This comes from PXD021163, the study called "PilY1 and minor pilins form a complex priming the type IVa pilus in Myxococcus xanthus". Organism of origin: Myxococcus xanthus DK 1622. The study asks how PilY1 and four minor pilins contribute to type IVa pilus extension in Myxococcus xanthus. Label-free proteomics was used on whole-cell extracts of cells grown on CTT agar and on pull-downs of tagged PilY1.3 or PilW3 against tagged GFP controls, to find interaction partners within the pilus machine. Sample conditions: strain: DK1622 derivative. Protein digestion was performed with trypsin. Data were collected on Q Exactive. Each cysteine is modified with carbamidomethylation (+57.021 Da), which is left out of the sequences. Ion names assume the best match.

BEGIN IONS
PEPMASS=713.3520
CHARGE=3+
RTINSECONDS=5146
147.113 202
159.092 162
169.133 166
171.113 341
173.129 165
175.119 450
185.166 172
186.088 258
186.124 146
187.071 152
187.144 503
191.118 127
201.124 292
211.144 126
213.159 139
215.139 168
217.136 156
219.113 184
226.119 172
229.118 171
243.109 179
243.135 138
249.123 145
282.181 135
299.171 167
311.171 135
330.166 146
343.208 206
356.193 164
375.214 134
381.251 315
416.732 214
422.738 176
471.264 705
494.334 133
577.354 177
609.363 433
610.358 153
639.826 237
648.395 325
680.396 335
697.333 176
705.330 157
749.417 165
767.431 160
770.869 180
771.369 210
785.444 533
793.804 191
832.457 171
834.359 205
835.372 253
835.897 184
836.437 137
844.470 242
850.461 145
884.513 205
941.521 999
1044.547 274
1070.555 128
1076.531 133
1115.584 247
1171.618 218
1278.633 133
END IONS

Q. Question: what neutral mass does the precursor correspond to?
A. The calculation (m/z − 1.00728) × 3 returns 2137.034 Da.

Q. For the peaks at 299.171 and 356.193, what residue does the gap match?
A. The interval measures 57.022 and matches glycine (G), residue mass 57.021.

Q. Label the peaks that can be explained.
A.
  171.113 b2+
  175.119 y1+
  243.109 int GQG
  299.171 b3+
  356.193 b4+
  577.354 y5+
  639.826 y11++
  648.395 y6+
  697.333 y12++
  770.869 y13++
  771.369 y13++ M+1
  785.444 y7+
  884.513 y8+
  1044.547 y9+
  1115.584 y10+
  1278.633 y11+

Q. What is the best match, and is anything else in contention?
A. IGQGIEFDYACVHAAFALR
Probability correct: 0.99

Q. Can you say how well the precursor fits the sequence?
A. The theoretical value, m/z 713.3544, yields a relative error of -3.4 ppm.

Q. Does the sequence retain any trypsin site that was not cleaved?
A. No site was missed.